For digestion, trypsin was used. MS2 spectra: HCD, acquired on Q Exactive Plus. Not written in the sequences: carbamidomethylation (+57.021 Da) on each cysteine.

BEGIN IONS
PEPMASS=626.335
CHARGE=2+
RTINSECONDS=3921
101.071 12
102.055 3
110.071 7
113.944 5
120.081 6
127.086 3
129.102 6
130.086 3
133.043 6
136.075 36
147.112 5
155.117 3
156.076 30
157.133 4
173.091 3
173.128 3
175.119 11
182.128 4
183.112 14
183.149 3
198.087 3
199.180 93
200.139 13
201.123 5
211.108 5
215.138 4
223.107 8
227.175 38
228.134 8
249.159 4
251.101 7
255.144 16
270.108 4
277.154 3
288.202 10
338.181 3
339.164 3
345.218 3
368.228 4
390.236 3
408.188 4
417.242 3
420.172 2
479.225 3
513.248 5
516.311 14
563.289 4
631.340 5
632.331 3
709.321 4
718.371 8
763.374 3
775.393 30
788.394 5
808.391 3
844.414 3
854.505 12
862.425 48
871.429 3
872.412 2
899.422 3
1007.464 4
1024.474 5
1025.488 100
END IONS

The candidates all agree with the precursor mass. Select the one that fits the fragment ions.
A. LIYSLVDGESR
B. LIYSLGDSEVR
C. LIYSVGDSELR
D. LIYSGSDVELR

D fits best. Matches (b and y ions) = 7 for A, 7 for B, 9 for C and 12 for D.

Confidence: 99%
Fragment annotation:
102.055 E immonium
136.075 Y immonium
175.119 y1+
199.180 a2+
223.107 int YS-CO
227.175 b2+
249.159 int IY-CO
251.101 int YS
277.154 int IY
288.202 y2+
390.236 b3+
417.242 y3+
513.248 y9++
516.311 y4+
631.340 y5+
718.371 y6+
775.393 y7+
844.414 y8-H2O+
862.425 y8+
1025.488 y9+